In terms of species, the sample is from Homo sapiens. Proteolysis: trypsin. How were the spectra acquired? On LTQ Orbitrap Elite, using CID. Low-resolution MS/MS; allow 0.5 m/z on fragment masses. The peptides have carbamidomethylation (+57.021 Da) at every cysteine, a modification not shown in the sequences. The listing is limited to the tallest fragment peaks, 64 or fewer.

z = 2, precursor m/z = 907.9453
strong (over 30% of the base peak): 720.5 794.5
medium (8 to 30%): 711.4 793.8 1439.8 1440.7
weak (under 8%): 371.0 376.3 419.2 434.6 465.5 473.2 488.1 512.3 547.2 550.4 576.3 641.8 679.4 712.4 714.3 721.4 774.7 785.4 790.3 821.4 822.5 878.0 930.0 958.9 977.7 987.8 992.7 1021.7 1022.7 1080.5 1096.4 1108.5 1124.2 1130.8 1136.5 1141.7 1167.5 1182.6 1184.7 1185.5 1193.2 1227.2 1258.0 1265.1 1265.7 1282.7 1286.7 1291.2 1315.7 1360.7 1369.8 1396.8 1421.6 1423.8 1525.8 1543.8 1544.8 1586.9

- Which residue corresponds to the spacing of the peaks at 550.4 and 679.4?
  Observed difference: 129.0. Matching residue: glutamate (E). Residue mass: 129.0.

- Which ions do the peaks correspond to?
  y3+ +FPR = 419.2, y4+ +M = 550.4, y5+ +E = 679.4, y8+ +QTL = 1021.7, y9+ +Y = 1184.7, y12+ +PGT = 1439.8, y12++ = 720.5, y13+ +F = 1586.9, y13++ = 793.8, b7+ = 794.5, b11+ = 1265.7, b12+ +M = 1396.8, b13+ +F = 1543.8, y12-H2O++ = 711.4, y8+ isotope = 1022.7, y9+ isotope = 1185.5, y12+ isotope = 1440.7, b13+ isotope = 1544.8

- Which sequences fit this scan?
  DIFPGTYQTLEMFPR (confident)